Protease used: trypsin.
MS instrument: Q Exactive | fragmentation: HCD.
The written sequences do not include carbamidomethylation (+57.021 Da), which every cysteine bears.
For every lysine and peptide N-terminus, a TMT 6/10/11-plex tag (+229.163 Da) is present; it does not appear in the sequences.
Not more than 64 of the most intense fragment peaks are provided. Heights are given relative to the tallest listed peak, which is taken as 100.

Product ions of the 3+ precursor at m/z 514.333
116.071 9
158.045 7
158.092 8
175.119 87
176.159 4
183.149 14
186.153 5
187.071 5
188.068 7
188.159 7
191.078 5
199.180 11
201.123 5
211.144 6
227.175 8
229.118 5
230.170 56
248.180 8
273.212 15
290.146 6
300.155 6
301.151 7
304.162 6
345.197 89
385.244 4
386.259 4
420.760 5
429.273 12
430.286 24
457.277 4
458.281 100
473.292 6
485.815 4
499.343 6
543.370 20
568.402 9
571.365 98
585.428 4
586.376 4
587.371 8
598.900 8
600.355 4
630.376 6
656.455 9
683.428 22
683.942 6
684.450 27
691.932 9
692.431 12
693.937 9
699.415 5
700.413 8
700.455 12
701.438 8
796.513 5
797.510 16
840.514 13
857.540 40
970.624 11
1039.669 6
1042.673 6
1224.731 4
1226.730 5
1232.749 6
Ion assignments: 857.540 (y5), 429.273 (y5(2+)), 970.624 (y6), 485.815 (y6(2+)), 598.900 (y8(2+)), 345.197 (b1), 458.281 (b2), 571.365 (b3), 684.450 (b4), 568.402 (y3-18), 840.514 (y5-17), 420.760 (y5-17(2+)), 430.286 (a2), 543.370 (a3), 656.455 (a4), 183.149 (internal IP-28), 199.180 (internal LI-28), 201.123 (internal LD-28), 211.144 (internal IP), 227.175 (internal LI), 229.118 (internal LD), 230.170 (intact tag)
Sequence: DLILDRIPK (very likely)
Mods: only the fixed ones | Elemental formula: C65[13C]8H127N15[15N]2O18 | Monoisotopic mass: 1539.9754 Da | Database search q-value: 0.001 | Precursor neutral mass: 1539.977 Da | Residues the ladder does not order: D5-K9